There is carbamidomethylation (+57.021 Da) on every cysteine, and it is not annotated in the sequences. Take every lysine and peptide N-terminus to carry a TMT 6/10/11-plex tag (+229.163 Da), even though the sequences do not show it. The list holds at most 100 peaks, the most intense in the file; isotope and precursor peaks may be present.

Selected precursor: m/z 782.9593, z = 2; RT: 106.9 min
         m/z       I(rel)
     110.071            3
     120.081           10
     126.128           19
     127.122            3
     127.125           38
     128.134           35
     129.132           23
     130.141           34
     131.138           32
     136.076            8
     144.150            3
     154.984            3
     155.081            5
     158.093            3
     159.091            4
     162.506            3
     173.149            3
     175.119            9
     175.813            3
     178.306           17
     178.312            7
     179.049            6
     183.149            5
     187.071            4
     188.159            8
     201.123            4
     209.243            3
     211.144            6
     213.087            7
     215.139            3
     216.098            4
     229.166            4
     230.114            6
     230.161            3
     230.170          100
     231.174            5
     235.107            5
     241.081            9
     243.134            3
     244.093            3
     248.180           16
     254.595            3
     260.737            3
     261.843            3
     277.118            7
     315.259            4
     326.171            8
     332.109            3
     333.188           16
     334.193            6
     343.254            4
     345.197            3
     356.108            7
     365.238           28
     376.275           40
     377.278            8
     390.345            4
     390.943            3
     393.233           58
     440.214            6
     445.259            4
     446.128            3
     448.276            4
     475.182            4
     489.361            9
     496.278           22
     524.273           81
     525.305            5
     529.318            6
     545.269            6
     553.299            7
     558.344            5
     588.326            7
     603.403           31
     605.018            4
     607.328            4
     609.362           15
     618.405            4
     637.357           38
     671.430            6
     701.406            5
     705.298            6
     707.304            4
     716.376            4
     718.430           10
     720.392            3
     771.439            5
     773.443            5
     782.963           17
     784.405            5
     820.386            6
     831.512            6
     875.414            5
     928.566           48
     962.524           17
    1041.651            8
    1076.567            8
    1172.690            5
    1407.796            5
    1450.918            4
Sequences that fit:
1. YMLPLDNLK - very high
Modified residues: only the fixed ones
Theoretical neutral mass: 1563.9100 Da
Precursor mass error: -3.8 ppm
Share of listed intensity explained: 70%
Bonds covered: 8 of 8
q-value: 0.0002
Neutral mass: 1563.904 Da
Stretches of unproven order: none
Labelled peaks: 126.128 is reporter, 127.122 is reporter, 127.125 is reporter, 128.134 is reporter, 129.132 is reporter, 130.141 is reporter, 131.138 is reporter, 136.076 is Y immonium, 183.149 is internal LP-CO, 211.144 is internal LP, 230.170 is intact tag, 231.174 is intact tag M+1, 326.171 is internal PLD, 365.238 is a1, 376.275 is y1, 377.278 is y1 M+1, 393.233 is b1, 440.214 is internal PLDN, 489.361 is y2, 496.278 is a2, 524.273 is b2, 553.299 is internal PLDNL, 603.403 is y3, 609.362 is a3, 637.357 is b3, 701.406 is y4-NH3, 718.430 is y4, 782.963 is parent²⁺, 831.512 is y5, 928.566 is y6, 962.524 is b6, 1041.651 is y7, 1076.567 is b7, 1172.690 is y8

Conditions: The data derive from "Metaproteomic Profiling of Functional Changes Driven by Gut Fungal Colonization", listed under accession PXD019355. Organism of origin: Mus musculus. The digestion used trypsin. Run on Orbitrap Fusion Lumos, fragmented with HCD.